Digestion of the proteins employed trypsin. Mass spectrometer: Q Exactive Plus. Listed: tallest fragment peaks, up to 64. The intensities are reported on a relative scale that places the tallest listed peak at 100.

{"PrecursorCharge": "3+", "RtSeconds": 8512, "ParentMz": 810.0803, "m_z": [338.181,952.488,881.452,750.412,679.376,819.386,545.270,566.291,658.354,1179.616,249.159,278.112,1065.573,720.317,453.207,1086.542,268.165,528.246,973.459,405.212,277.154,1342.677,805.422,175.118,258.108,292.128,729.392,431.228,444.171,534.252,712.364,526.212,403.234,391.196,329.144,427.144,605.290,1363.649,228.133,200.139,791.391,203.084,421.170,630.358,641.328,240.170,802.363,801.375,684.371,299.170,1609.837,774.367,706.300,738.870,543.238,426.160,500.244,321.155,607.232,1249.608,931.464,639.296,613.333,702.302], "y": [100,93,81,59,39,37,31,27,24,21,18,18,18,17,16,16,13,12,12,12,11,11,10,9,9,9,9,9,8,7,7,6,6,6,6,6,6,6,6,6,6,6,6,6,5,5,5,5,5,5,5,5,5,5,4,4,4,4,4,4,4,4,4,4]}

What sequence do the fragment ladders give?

Converting the precursor at m/z 810.0803 (3+) to neutral mass gives 2427.219 Da.

y fragments, read from the C-terminus, starting with one water and one proton (19.018):
y1 175.118: +156.100 = R
y2 338.181: +163.063 = Y
y3 453.207: +115.026 = D
y4 566.291: +113.084 = L/I
y5 679.376: +113.085 = L/I
y6 750.412: +71.036 = A
y7 881.452: +131.040 = M
y8 952.488: +71.036 = A
y9 1065.573: +113.085 = L/I
y10 1179.616: +114.043 = N
y11 1342.677: +163.061 = Y
y ion 1609.837: +267.160 = a gap that this step does not resolve
MH+ - last y ion: 818.39 = a gap that this step does not resolve

In the b series, reading runs from the N-terminus and begins at a proton (1.007):
b2 277.154: +276.147 = a gap (could be L/I + Y, in either order)
b3 405.212: +128.058 = Q
b4 534.252: +129.040 = E
b5 605.290: +71.038 = A
b6 720.317: +115.027 = D
b7 819.386: +99.069 = V
b9 973.459: +154.073 = a gap (could be G + P, in either order)
b10 1086.542: +113.083 = L/I
b11 1249.608: +163.066 = Y
b12 1363.649: +114.041 = N

These singly charged ions give only part of the sequence: {276.147}QEADV{154.073}LYNLAMALLDYR. L is written for L/I.

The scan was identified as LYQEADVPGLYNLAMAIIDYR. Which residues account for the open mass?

LY weighs 276.147, for the gap of 276.147.
PG weighs 154.074, for the gap of 154.073.
The whole peptide comes to 2427.214 Da, against 2427.219 measured.

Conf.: 99%
Peak annotations: 175.118 [y1], 200.139 [internal NL-CO], 203.084 [internal AM], 228.133 [internal NL], 249.159 [a2], 258.108 [internal QE], 268.165 [internal PGL], 277.154 [b2], 278.112 [internal YN], 292.128 [internal YQ], 299.170 [internal NLA], 321.155 [y2-NH3], 329.144 [internal QEA], 338.181 [y2], 391.196 [internal LYN], 405.212 [b3], 421.170 [internal YQE], 431.228 [internal PGLY], 444.171 [internal QEAD], 453.207 [y3], 534.252 [b4], 545.270 [internal PGLYN], 566.291 [y4], 605.290 [b5], 658.354 [internal PGLYNL], 679.376 [y5], 702.302 [b6-H2O], 720.317 [b6], 750.412 [y6], 791.391 [a7], 801.375 [b7-H2O], 802.363 [b7-NH3], 805.422 [y14²⁺], 819.386 [b7], 881.452 [y7], 952.488 [y8], 973.459 [b9], 1065.573 [y9], 1086.542 [b10], 1179.616 [y10], 1249.608 [b11], 1342.677 [y11], 1363.649 [b12], 1609.837 [y14]